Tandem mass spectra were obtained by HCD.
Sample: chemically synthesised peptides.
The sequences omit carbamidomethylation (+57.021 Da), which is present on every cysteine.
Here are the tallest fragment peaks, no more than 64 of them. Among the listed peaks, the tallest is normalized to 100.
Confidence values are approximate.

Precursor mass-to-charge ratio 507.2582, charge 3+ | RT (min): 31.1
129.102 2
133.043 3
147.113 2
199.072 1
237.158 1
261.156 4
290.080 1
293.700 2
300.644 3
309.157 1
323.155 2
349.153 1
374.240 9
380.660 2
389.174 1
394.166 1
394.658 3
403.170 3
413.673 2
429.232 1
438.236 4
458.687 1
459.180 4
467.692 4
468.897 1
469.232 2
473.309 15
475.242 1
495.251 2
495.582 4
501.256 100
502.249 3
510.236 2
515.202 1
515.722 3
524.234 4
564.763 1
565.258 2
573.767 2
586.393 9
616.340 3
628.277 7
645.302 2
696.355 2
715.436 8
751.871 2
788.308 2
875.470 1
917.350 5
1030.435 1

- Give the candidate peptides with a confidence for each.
  #1 QCKDICELVINK | 99%

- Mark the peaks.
  - 129.10: y1-H2O
- 133.04: imm. C(cam)
- 147.11: y1
- 237.16: y4++
- 261.16: y2
- 290.08: internal CE
- 293.70: y5++
- 323.16: b5++
- 374.24: y3
- 394.17: b6-H2O++
- 394.66: b6-NH3++
- 403.17: b6++
- 429.23: y7-H2O++
- 438.24: y7++
- 458.69: b7-H2O++
- 459.18: b7-NH3++
- 467.69: b7++
- 473.31: y4
- 501.26: parent-H2O+++
- 515.72: b8-NH3++
- 524.23: b8++
- 564.76: b9-H2O++
- 565.26: b9-NH3++
- 573.77: b9++
- 586.39: y5
- 616.34: y10++
- 628.28: b5-NH3
- 645.30: b5
- 696.36: y11++
- 715.44: y6
- 788.31: b6-NH3
- 875.47: y7
- 917.35: b7-NH3
- 1030.44: b8-NH3

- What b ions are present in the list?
  b5, b6, b7, b8 and b9.

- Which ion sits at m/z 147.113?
  Peak at m/z 147.113, assigned y1: the last residue (K), charge 1+.

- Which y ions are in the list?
  y1, y2, y3, y4, y5, y6, y7, y10 and y11.

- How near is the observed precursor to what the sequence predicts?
  With a calculated m/z of 507.2584, the error comes to -0.4 ppm.